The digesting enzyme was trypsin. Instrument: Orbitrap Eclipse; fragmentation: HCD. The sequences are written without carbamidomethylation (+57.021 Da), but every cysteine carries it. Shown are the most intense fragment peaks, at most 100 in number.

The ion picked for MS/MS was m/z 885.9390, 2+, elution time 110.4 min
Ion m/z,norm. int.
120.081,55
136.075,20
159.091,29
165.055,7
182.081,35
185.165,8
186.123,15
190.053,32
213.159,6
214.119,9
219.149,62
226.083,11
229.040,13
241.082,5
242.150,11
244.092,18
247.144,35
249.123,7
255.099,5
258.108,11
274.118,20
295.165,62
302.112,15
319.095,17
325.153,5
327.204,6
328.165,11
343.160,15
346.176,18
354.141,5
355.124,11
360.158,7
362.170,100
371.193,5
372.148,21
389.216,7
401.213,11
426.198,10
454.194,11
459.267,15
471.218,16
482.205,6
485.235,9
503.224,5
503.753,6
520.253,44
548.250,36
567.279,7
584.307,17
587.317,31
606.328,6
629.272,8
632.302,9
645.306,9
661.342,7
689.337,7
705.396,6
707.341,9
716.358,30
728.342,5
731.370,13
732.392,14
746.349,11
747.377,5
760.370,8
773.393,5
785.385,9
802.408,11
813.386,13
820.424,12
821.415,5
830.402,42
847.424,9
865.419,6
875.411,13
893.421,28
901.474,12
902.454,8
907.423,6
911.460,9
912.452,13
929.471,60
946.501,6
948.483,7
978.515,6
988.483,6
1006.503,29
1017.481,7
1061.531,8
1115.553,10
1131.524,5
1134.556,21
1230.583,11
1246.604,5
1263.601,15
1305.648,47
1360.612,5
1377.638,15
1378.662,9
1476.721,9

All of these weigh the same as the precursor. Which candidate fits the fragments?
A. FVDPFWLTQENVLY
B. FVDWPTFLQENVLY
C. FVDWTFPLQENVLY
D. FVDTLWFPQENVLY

Select B (FVDWPTFLQENVLY). Matching the b and y ions to the spectrum gives 9 for A, 13 for B, 11 for C and 9 for D.

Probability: 99%
Fragment annotation:
120.08 immonium F
136.08 immonium Y
159.09 immonium W
182.08 y1
219.15 a2
247.14 b2
295.17 y2
325.15 internal ENV-H2O
327.20 internal NVL
328.17 internal PTF-H2O
343.16 internal ENV
346.18 internal PTF
354.14 internal QEN-H2O
362.17 b3
371.19 internal LQE
372.15 internal QEN
389.22 internal FLQ
471.22 internal QENV
485.24 internal LQEN
520.25 a4
548.25 b4
587.32 internal PTFLQ
645.31 b5
716.36 internal PTFLQE
728.34 b6-H2O
746.35 b6
865.42 a7
875.41 b7-H2O
893.42 b7
988.48 b8-H2O
1006.50 b8
1134.56 b9
1263.60 b10
1360.61 b11-NH3
1377.64 b11
1476.72 b12